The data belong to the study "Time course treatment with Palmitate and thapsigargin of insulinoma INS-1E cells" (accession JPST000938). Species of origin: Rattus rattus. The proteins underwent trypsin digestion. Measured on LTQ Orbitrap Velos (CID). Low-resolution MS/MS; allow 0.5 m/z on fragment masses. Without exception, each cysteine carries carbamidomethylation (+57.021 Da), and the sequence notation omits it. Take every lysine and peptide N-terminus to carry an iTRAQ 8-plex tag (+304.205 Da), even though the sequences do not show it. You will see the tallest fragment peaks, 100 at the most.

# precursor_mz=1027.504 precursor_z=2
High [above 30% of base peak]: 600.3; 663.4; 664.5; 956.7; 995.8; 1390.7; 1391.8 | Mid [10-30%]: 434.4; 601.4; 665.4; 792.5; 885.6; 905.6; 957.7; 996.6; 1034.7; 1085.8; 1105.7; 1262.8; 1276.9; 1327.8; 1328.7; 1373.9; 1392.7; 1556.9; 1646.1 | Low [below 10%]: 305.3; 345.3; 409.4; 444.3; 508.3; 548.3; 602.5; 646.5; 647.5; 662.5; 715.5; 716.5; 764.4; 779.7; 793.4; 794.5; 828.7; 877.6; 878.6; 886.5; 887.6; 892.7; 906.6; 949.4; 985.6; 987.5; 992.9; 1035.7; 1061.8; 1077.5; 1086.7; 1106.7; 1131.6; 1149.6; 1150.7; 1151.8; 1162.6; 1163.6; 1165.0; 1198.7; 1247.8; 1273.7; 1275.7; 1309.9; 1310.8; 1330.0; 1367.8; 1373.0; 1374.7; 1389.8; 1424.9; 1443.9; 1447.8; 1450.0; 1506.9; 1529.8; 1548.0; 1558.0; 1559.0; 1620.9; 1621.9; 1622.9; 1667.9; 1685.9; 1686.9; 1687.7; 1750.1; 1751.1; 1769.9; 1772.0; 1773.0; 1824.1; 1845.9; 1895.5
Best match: ENDEIEAGIDGVVSM(+15.99)R
Confidence: very strong
Formula: C77[13C]7H140N23[15N]O33S
Calculated mass: 2052.9941 Da
Backbone bonds with an ion: 13 of 15
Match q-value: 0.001
Protein: Oxaloacetate tautomerase FAHD1, mitochondrial (Fahd1, Q6AYQ8)
Protein positions: 198-213
Neutral mass: 2052.993 Da
Assignments: 305.3 [y2-NH3]; 409.4 [y3]; 434.4 [b1]; 508.3 [y4]; 548.3 [b2]; 663.4 [b3]; 664.5 [y6]; 665.4 [y6 13C]; 764.4 [a4]; 792.5 [b4]; 793.4 [b4 13C]; 877.6 [a5]; 887.6 [b5-H2O]; 892.7 [y8]; 905.6 [b5]; 906.6 [b5 13C]; 1034.7 [b6]; 1035.7 [b6 13C]; 1105.7 [b7]; 1106.7 [b7 13C]; 1149.6 [y11]; 1162.6 [b8]; 1247.8 [a9]; 1262.8 [y12]; 1275.7 [b9]; 1373.9 [b10-NH3 or y13-H2O]; 1390.7 [b10]; 1391.8 [y13]; 1392.7 [y13 13C]; 1447.8 [b11]; 1506.9 [y14]; 1529.8 [b12-NH3]; 1620.9 [y15]